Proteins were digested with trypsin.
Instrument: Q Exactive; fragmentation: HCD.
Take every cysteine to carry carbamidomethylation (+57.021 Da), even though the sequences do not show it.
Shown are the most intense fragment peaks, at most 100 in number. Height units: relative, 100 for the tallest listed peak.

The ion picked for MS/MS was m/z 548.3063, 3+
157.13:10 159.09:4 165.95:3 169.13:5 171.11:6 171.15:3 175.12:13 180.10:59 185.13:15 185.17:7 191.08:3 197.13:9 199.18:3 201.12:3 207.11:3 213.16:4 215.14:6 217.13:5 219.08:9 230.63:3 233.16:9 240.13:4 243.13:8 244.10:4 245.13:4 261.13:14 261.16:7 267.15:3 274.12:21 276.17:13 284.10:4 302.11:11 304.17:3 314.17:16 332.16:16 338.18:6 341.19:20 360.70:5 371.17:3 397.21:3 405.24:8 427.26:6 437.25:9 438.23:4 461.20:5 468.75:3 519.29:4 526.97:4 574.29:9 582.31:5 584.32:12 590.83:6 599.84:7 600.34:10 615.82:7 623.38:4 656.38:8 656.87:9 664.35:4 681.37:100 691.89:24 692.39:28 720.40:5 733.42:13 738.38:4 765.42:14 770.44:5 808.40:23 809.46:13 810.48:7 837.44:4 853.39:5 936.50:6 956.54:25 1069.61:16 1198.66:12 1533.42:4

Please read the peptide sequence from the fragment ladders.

Since the precursor at m/z 548.3063 has charge 3+, its neutral mass is 1641.897 Da.

y ions read from the C-terminal end; the starting point is water plus a proton (19.018):
y1 175.12: +156.10 = R
y2 338.18: +163.06 = Y
y3 437.25: +99.07 = V
y4 584.32: +147.07 = F
y5 681.37: +97.05 = P
y6 809.46: +128.09 = K
y7 956.54: +147.08 = F
y8 1069.61: +113.07 = L/I
y9 1198.66: +129.05 = E
From the end of the y ladder to the whole peptide (MH+): 444.24 = an unresolved gap

b ions in order from the N-terminus, measured from a proton (1.007):
b2 261.13: +260.12 = possibly L/I + M(+15.99), or P + Y (order not shown)
b3 332.16: +71.03 = A
b5 574.29: +242.13 = possibly E + L/I, or K + N (order not shown)

Across the two ladders, b 332.16 to the complement of y 1198.66: 113.09 = L/I

Combined: <260.12>ALELFKPFVYR. These steps give only the mass of each gap. Read L as L or I.

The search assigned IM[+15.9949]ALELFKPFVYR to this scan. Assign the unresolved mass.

260.12: IM[+15.9949], 260.119 by calculation
Calculated mass 1641.895 Da; observed 1641.897 Da.

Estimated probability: 99%
Identified fragments: int(AL-CO) (157.13), y1 (175.12), int(AL) (185.13), int(M[+15.9949]A-CO) (191.08), b2-CH4SO (197.13), int(LE-CO) (215.14), int(PF-CO) (217.13), int(M[+15.9949]A) (219.08), int(LE) (243.13), int(PF) (245.13), b2 (261.13), int(FK) (276.17), a3 (304.17), int(ALE) (314.17), b3 (332.16), y2 (338.18), y5 2+ (341.19), y6 2+ (405.24), int(ALEL) (427.26), y3 (437.25), int(M[+15.9949]ALE) (461.20), prec-CH4SO 3+ (526.97), b5 (574.29), y4 (584.32), y9-H2O 2+ (590.83), y9 2+ (599.84), y10 2+ (656.38), y10 2+ iso1 (656.87), y5-NH3 (664.35), y5 (681.37), y11 2+ (691.89), y11 2+ iso1 (692.39), y12-CH4SO 2+ (733.42), y12 2+ (765.42), b7-CH4SO (770.44), y6 (809.46), y7 (956.54), y8 (1069.61), y9 (1198.66)